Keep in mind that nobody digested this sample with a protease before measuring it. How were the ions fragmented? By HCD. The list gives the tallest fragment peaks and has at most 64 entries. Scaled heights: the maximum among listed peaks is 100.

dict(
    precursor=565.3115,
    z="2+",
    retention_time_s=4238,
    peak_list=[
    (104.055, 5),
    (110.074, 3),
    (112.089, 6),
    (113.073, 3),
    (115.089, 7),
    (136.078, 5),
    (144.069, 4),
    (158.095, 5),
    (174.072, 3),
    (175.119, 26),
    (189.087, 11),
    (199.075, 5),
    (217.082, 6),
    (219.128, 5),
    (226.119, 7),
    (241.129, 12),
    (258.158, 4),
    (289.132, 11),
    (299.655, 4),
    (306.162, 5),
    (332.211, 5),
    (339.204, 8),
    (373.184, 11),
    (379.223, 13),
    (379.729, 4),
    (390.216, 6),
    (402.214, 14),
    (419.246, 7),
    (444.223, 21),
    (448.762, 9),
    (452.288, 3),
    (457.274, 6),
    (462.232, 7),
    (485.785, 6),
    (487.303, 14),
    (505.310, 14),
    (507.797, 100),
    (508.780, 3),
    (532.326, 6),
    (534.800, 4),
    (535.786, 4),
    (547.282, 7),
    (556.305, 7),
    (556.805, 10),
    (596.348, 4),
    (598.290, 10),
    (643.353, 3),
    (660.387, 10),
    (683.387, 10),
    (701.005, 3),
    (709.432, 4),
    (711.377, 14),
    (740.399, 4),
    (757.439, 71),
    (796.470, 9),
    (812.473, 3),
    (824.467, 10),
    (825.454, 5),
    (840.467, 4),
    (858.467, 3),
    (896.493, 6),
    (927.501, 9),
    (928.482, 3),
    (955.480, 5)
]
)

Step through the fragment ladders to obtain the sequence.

The precursor ion at m/z 565.3115 carries charge 2+, so its neutral mass is 1128.608 Da.

The y ions, taken from the C-terminus, build up from water plus a proton (19.018):
y1 175.119: +156.101 = R
y2 306.162: +131.043 = M
y3 419.246: +113.084 = L/I
y4 532.326: +113.080 = L/I
y5 660.387: +128.061 = Q
y6 757.439: +97.052 = P
Intact peptide (MH+) less the final y ion: 372.18 = maybe W + W

The b series is read from the N-terminus and starts from a proton (1.007):
b2 217.082: +216.075 = a gap (could be C + L/I, or D + T, or E + S, in either order)
b3 373.184: +156.102 = R
b5 598.290: +225.106 = a gap (could be P + Q, in either order)
b6 711.377: +113.087 = L/I
b7 824.467: +113.090 = L/I
Spacing between the final b ion and MH+ minus water: 287.14 = a gap (could be M + R, or T + W, in either order)

Result: {216.075}RPQLLMR, incomplete where a mass is shown. I and L are not distinguished.

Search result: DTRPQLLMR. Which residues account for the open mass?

216.075 Da is DT, whose residues add up to 216.075.
Calculated mass 1128.607 Da; observed 1128.608 Da.

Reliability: very strong, 99%
Ions assigned: 507.797 y8(2+) | 757.439 y6 | 175.119 y1 | 402.214 y3-17 | 711.377 b6 | 379.223 y6(2+) | 373.184 b3 | 289.132 y2-17 | 189.087 a2 | 598.290 b5 | 824.467 b7 | 660.387 y5 | 683.387 a6 | 796.470 a7 | 448.762 y7-17(2+) | 339.204 internal PQL | 226.119 internal PQ | 556.305 prec-18(2+) | 419.246 y3 | 217.082 b2 | 532.326 y4 | 457.274 y7(2+) | 104.055 immonium M | 306.162 y2 | 258.158 internal TR | 299.655 b5(2+) | 452.288 internal PQLL | 643.353 y5-17